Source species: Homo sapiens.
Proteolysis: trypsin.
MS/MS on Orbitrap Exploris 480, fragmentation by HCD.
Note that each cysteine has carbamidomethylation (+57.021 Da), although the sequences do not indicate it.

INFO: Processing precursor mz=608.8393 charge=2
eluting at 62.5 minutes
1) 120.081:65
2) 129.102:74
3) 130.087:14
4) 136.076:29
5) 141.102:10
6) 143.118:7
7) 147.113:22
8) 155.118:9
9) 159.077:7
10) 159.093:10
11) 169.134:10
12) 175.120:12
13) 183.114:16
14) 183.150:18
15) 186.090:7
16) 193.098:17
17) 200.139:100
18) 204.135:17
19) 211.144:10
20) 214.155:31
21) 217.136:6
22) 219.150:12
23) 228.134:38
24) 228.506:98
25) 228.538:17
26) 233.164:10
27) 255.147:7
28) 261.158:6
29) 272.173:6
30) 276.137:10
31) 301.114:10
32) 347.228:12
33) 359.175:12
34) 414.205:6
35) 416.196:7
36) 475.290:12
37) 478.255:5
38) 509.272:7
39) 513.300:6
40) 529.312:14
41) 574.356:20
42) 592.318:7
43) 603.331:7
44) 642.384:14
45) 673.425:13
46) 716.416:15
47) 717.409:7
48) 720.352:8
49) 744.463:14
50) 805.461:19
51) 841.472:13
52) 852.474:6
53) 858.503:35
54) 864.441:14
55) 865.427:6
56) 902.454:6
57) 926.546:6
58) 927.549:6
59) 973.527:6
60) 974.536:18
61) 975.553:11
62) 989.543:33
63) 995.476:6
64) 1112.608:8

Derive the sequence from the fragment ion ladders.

The precursor ion at m/z 608.8393 carries charge 2+, so its neutral mass is 1215.664 Da.

y series, read from the C-terminus, starting from water plus a proton (19.018):
y1 147.113: +128.095 = K
y3 347.228: +200.115 = possibly L/I + S, or T + V
y4 475.290: +128.062 = Q
y5 574.356: +99.066 = V
y6 673.425: +99.069 = V
y7 744.463: +71.038 = A
y8 858.503: +114.040 = N
y9 989.543: +131.040 = M
Last y ion to whole peptide (MH+): 227.13 = possibly A + R, or L/I + N, or Q + V

For the b series, read from the N-terminus and start from a proton (1.007):
b2 228.134: +227.127 = possibly A + R, or L/I + N, or Q + V
b3 359.175: +131.041 = M

So far the sequence reads [227.127]MNAVVQ[200.115]K, with masses in place of the unread parts.

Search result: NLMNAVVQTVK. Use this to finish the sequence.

- NL: calculated 227.127, observed 227.127
- TV: calculated 200.116, observed 200.115
Peptide mass: 1215.665 Da (calculated).

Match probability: 99%
Peak assignments: {"129.102": "y1-18", "130.087": "y1-17", "147.113": "y1", "200.139": "a2", "228.134": "b2", "347.228": "y3", "359.175": "b3", "416.196": "internal MNAV", "475.290": "y4", "574.356": "y5", "673.425": "y6", "744.463": "y7", "841.472": "y8-17", "858.503": "y8", "989.543": "y9"}